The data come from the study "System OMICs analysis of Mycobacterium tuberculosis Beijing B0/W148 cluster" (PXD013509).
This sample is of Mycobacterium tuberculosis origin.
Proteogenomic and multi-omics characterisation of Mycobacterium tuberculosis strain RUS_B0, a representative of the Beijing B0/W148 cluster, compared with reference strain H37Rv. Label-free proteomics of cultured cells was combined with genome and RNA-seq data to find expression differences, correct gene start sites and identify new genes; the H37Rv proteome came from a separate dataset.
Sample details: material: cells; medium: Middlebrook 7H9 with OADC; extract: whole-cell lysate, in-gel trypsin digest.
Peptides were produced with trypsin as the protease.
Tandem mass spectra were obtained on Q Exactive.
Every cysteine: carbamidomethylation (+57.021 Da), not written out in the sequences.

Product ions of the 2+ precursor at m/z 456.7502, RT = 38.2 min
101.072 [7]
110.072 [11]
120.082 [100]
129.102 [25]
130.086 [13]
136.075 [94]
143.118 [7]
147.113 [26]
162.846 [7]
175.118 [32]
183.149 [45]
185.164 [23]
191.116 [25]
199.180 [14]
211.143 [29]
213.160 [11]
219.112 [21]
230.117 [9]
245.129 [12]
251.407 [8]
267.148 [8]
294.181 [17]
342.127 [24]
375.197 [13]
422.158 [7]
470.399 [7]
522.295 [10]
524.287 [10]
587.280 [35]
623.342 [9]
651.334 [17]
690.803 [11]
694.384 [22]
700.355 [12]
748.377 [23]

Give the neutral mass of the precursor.
911.486 Da, which is the difference m/z − 1.00728 multiplied by 2.

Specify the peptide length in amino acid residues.
A total of 8 residues.

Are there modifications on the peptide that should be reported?
No, nothing to report.

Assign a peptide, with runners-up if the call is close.
AFAVFTTR
Confidence: 98%

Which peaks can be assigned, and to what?
120.082 -> imm(F) | 175.118 -> y1 | 191.116 -> a2 | 219.112 -> b2 | 524.287 -> y4 | 623.342 -> y5 | 694.384 -> y6